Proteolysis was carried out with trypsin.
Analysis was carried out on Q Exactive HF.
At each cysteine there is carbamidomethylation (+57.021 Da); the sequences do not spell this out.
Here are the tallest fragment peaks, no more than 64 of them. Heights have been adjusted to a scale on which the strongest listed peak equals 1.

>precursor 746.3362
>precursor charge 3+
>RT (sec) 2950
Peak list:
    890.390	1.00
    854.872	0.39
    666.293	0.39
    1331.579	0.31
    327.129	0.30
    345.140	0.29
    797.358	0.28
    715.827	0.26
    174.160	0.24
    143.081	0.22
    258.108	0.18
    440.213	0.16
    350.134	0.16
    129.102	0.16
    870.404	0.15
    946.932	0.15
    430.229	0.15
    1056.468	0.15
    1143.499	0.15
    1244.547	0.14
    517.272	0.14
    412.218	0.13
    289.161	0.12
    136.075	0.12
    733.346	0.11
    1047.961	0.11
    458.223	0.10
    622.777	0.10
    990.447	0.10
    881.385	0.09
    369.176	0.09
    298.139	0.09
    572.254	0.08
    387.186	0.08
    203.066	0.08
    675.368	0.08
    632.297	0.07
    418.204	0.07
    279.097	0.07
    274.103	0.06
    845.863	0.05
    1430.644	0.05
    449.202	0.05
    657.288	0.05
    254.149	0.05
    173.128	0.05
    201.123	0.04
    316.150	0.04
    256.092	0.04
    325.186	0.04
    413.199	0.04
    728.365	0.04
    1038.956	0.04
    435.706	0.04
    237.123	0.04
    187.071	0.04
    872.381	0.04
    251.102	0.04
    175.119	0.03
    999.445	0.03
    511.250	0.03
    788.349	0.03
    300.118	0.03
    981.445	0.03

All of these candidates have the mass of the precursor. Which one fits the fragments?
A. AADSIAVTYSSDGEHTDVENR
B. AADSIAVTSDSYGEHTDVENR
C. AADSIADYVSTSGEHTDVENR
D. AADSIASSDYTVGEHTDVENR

Answer: C
Matched b and y ions by option: 19 for A, 19 for B, 28 for C and 19 for D.

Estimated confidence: 0.99
Peak annotations:
136.075,imm(Y)
143.081,b2
173.128,internal SI-CO
175.119,y1
187.071,internal AD
201.123,internal SI
203.066,internal DS
251.102,internal DY-CO
256.092,internal ADS-H2O
258.108,b3
274.103,internal ADS
279.097,internal DY
289.161,y2
298.139,internal DSI-H2O
316.150,internal DSI
327.129,b4-H2O
345.140,b4
350.134,internal ADY
387.186,internal ADSI
418.204,y3
430.229,a5
435.706,y7++
440.213,b5-H2O
449.202,internal ADYV
458.223,b5
511.250,b6-H2O
517.272,y4
572.254,y10++
622.777,y11++
632.297,y5
657.288,y12-H2O++
666.293,y12++
715.827,y13++
733.346,y6
788.349,y14-H2O++
797.358,y14++
845.863,y15-H2O++
854.872,y15++
870.404,y7
881.385,y16-H2O++
890.390,y16++
946.932,y17++
981.445,y8-H2O
990.447,y18++
999.445,y8
1038.956,y19-H2O++
1047.961,y19++
1056.468,y9
1143.499,y10
1244.547,y11
1331.579,y12
1430.644,y13